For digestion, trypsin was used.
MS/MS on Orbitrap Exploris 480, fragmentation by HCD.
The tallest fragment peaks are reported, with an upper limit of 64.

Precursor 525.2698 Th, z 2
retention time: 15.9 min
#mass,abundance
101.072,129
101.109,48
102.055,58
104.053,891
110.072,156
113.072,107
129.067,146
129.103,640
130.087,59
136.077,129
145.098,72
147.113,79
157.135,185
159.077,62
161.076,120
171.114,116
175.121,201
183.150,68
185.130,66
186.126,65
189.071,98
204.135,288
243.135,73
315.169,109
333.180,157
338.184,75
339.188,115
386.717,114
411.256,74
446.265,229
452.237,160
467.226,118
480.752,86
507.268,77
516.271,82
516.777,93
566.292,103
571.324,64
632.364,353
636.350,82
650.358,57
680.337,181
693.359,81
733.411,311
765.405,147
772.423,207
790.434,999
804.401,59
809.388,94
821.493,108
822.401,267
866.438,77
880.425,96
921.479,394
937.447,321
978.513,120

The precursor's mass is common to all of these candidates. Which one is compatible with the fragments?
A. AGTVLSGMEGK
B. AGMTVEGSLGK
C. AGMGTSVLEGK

Best fit: C

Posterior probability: 99%
Fragment annotation: 147.113 (y_1), 204.135 (y_2), 333.180 (y_3), 446.265 (y_4), 632.364 (y_6), 733.411 (y_7), 790.434 (y_8), 921.479 (y_9), 129.067 (b_2), 129.103 (y_1-H2O), 130.087 (y_1-NH3), 186.126 (y_2-H2O), 315.169 (y_3-H2O), 772.423 (y_8-H2O), 386.717 (y_8-H2O++), 452.237 (y_9-H2O++), 480.752 (y_10-H2O++), 101.072 (a_2), 516.271 (precursor-H2O++), 159.077 (GT internal), 161.076 (GM-CO internal), 189.071 (GM internal), 243.135 (LE internal), 101.109 (K immonium), 102.055 (E immonium), 104.053 (M immonium), 516.777 (precursor-H2O++ isotope)